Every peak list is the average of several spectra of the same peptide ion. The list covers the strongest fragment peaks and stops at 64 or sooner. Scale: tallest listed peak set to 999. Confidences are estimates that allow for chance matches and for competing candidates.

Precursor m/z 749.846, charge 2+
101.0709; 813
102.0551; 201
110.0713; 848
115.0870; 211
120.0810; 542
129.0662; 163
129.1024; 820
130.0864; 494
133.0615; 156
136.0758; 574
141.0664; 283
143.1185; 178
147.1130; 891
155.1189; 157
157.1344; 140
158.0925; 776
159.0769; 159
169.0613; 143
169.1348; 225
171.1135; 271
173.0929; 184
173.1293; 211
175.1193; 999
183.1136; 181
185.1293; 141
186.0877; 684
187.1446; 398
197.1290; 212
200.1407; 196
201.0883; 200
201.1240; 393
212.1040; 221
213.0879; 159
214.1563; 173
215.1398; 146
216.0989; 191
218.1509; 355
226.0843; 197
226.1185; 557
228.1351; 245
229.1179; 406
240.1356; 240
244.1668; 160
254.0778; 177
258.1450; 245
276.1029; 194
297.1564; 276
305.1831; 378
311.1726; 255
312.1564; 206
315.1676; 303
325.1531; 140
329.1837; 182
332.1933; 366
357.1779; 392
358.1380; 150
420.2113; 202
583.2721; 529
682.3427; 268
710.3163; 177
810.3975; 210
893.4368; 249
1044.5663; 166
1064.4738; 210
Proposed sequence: NAGDAIM[+15.9949]QVYDGTK
Reliability: confident, 99%
Source protein: 3'(2'),5'-bisphosphate nucleotidase CysQ (cysQ, P22255)
Protein's organism: Escherichia coli
Fragment assignments:
147.1130	y1
305.1831	y3
420.2113	y4
583.2721	y5
682.3427	y6
810.3975	y7
186.0877	b2
358.1380	b4
129.1024	y1-H2O
130.0864	y1-NH3
893.4368	y8-CH4SO
169.0613	b2-NH3
226.0843	b3-NH3
158.0925	a2
357.1779	internal-GDAI
101.0709	Imm-Q
136.0758	Imm-Y

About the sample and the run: organism=Escherichia coli. Ions fragmented via HCD.